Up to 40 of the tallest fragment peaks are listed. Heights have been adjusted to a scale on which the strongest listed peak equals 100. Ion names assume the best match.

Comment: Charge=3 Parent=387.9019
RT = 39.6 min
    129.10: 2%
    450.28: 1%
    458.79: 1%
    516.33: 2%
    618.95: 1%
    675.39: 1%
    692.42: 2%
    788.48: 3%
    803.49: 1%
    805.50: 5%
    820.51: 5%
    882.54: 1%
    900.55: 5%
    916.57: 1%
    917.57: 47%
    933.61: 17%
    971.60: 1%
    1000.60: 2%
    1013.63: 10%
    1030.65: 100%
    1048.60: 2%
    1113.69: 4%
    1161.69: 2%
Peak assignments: 458.79 (y7-17^2), 675.39 (y5-17), 692.42 (y5), 788.48 (y6-17), 805.50 (y6), 916.57 (y7-17), 933.61 (y7), 1013.63 (y8-17), 1030.65 (y8), 1161.69 (p)
Leading candidate: MPKLRTFRL, 0.99
Modified residues: none; Calculated mass: 1160.6852 Da; Precursor mass error: -1.2 ppm; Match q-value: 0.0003; Observed mass: 1160.684 Da; Order not fixed by the main ion series: R5-L9

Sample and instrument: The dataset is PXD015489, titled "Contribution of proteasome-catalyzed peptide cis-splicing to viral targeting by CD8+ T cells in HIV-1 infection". Species: Homo sapiens. Recorded for this sample: strain: C8166; material: T cell line cells; treatment: uninfected; extract: HLA class I-bound peptides (W6/32 immunoprecipitation). Take into account that no protease digestion was applied to these peptides. Acquisition was done on Orbitrap Fusion Lumos.